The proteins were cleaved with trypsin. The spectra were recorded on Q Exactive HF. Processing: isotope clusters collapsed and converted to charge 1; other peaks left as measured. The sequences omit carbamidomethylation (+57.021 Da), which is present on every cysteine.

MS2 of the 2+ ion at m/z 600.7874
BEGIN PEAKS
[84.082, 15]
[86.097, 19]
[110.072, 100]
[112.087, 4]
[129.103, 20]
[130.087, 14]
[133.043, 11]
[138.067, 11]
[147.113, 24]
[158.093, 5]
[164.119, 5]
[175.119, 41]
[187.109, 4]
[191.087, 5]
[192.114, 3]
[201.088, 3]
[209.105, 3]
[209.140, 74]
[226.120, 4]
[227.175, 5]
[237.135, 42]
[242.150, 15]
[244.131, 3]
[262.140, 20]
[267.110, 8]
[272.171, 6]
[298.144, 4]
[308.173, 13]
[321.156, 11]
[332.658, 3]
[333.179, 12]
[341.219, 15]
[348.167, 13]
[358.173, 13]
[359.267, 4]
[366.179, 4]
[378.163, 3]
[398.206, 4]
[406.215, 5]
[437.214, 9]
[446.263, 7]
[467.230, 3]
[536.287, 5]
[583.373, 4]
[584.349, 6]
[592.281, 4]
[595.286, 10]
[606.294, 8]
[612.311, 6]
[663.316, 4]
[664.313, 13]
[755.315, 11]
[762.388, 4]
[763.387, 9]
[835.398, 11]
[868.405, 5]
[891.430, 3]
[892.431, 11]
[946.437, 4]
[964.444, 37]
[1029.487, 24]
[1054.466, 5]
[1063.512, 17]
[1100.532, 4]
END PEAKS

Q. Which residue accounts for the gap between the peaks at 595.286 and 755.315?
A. Subtraction gives 160.029, which matches the residue mass of cysteine (C) with carbamidomethylation (160.031).

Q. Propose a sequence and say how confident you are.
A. HVETQCLADK [99%]

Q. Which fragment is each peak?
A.
m/z 84.082: imm(K-NH3)
m/z 86.097: imm(L/I)
m/z 110.072: imm(H)
m/z 129.103: y1-H2O
m/z 130.087: y1-NH3
m/z 133.043: imm(C(cam))
m/z 147.113: y1
m/z 209.140: a2
m/z 237.135: b2
m/z 244.131: y2-H2O
m/z 262.140: y2
m/z 298.144: b5++
m/z 333.179: y3
m/z 348.167: b3-H2O
m/z 366.179: b3
m/z 378.163: b6++
m/z 446.263: y4
m/z 467.230: b4
m/z 592.281: precursor-NH3++
m/z 595.286: b5
m/z 606.294: y5
m/z 755.315: b6
m/z 835.398: y7
m/z 868.405: b7
m/z 946.437: y8-H2O
m/z 964.444: y8
m/z 1054.466: b9
m/z 1063.512: y9

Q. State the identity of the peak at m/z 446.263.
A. m/z 446.263, ion y4, the last 4 residues (LADK), charge 1+.

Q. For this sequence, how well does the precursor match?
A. Error in ppm: -0.2 (calculated m/z 600.7875).

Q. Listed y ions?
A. y1, y2, y3, y4, y5, y7, y8 and y9.

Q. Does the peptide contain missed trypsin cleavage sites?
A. Zero.